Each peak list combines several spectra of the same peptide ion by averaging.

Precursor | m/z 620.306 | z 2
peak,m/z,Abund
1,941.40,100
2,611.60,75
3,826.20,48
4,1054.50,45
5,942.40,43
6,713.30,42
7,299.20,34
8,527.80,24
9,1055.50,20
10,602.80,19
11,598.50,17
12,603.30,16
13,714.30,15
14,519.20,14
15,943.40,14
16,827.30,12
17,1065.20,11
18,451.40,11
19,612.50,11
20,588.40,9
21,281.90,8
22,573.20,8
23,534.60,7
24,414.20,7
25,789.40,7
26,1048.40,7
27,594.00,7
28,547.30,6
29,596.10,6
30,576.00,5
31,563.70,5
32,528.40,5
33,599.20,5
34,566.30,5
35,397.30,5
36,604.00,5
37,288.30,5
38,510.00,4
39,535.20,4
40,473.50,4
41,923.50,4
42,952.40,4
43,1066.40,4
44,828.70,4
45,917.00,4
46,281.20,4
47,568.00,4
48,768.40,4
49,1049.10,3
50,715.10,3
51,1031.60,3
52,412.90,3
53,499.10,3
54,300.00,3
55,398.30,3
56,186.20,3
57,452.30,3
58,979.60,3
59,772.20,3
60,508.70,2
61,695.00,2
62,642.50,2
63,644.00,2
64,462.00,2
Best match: NALDLDM[+15.9949]YLR - 0.99
Modified residues: oxidation on M7
Formula: C53H86N14O18S
Monoisotopic mass: 1238.5965 Da
Matched intensity: 70%
Bond coverage: 7 of 9
Residues the ladder does not order: N1-A2, L9-R10
Interpreted peaks: [(186.20, "b2"), (281.20, "b3-H2O"), (281.90, "b3-NH3"), (288.30, "y2"), (299.20, "b3"), (397.30, "b4-NH3"), (414.20, "b4"), (451.40, "y3"), (452.30, "y3 M+1"), (527.80, "y8++"), (598.50, "y4"), (611.60, "precursor-H2O++"), (713.30, "y5"), (714.30, "y5 M+1"), (789.40, "b7"), (826.20, "y6"), (827.30, "y6 M+1"), (923.50, "y7-H2O"), (941.40, "y7"), (942.40, "y7 M+1"), (952.40, "b8"), (1048.40, "b9-NH3"), (1054.50, "y8"), (1055.50, "y8 M+1")]

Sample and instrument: The sample originates from Escherichia coli. The fragmentation method was CID. Fragments were measured at unit resolution, so match them within 0.5 m/z.